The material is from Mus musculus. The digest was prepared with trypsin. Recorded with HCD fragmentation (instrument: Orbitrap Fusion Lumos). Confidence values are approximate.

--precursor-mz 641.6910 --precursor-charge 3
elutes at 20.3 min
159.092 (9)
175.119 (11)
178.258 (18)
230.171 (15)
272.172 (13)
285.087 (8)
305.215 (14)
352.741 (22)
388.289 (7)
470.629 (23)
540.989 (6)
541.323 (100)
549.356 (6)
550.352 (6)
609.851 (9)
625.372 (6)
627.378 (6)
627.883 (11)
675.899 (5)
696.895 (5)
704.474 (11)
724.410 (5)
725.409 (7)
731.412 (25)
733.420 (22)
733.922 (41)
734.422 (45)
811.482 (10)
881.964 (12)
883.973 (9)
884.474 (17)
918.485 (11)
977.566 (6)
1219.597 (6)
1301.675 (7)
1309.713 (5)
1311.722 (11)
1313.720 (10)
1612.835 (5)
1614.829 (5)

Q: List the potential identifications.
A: WDPDK[TMTpro]TGDK[TMTpro]PR
Probability: 99%
Other possibilities: none

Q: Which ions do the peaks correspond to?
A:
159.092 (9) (immonium W)
175.119 (11) (y1)
178.258 (18) (none)
230.171 (15) (none)
272.172 (13) (y2)
285.087 (8) (none)
305.215 (14) (cleaved tag)
352.741 (22) (y3²⁺)
388.289 (7) (none)
470.629 (23) (none)
540.989 (6) (none)
541.323 (100) (y9³⁺)
549.356 (6) (none)
550.352 (6) (none)
609.851 (9) (none)
625.372 (6) (none)
627.378 (6) (none)
627.883 (11) (none)
675.899 (5) (none)
696.895 (5) (none)
704.474 (11) (y3)
724.410 (5) (none)
725.409 (7) (none)
731.412 (25) (none)
733.420 (22) (none)
733.922 (41) (none)
734.422 (45) (none)
811.482 (10) (y9²⁺)
881.964 (12) (none)
883.973 (9) (none)
884.474 (17) (none)
918.485 (11) (none)
977.566 (6) (y6)
1219.597 (6) (b8)
1301.675 (7) (none)
1309.713 (5) (none)
1311.722 (11) (none)
1313.720 (10) (none)
1612.835 (5) (none)
1614.829 (5) (none)